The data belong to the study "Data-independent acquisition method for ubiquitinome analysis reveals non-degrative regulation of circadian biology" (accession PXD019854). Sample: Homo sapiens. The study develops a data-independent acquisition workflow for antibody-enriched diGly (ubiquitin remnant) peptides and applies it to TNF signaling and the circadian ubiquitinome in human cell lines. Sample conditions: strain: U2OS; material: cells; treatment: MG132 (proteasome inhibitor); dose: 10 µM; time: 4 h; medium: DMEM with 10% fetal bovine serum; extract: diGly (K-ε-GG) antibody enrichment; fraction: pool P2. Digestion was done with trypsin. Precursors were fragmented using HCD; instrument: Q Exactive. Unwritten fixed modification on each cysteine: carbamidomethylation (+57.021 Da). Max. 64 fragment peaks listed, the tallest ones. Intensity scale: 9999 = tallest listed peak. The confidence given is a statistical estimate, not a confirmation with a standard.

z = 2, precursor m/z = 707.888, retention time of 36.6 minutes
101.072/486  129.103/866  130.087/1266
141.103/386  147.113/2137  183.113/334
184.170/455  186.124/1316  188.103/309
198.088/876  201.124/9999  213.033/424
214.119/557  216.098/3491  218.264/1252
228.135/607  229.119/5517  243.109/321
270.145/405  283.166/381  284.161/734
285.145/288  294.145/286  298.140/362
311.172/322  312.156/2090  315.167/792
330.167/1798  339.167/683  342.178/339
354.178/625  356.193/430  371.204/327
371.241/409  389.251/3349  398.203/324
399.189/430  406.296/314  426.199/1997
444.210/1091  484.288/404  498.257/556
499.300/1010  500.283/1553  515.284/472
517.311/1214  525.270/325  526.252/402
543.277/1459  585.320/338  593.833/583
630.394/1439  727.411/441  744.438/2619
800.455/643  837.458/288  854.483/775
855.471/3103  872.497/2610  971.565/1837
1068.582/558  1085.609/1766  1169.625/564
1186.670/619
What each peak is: 147.113 y1 +K, 389.251 y2 +K(gg), 517.311 y3 +Q, 630.394 y4 +L, 744.438 y5 +N, 872.497 y6 +Q, 971.565 y7 +V, 1085.609 y8 +N, 593.833 y9++ +T, 229.119 b2 +DL, 330.167 b3 +T, 444.210 b4 +N, 543.277 b5 +V, 129.103 y1-H2O, 130.087 y1-NH3, 371.241 y2-H2O, 499.300 y3-H2O, 500.283 y3-NH3, 727.411 y5-NH3, 855.471 y6-NH3, 1068.582 y8-NH3, 1169.625 y9-NH3, 585.320 y9-NH3++, 312.156 b3-H2O, 426.199 b4-H2O, 525.270 b5-H2O, 526.252 b5-NH3, 201.124 a2, 515.284 a5, 186.124 int. NV-CO, 188.103 int. TN-CO, 198.088 int. TN-H2O, 214.119 int. NV, 216.098 int. TN, 228.135 int. VQ, 243.109 int. QN, 315.167 int. TNV, 342.178 int. NVQ, 356.193 int. QNL, 371.204 int. QK(gg), 484.288 int. LQK(gg), 101.072 imm. Q
Match: DLTNVQNLQK(gg)K
Posterior probability: 99%
Runners-up: none
Mods: a diglycine remnant of ubiquitin on K10 | Calculated mass: 1413.7576 Da | Share of listed intensity explained: 85% | Cleavages seen: 9 of 10 | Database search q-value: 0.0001 | From protein: Spectrin alpha chain, non-erythrocytic 1 (SPTAN1, Q13813) | Residues: 709-719 | Order not fixed by the main ion series: D1-L2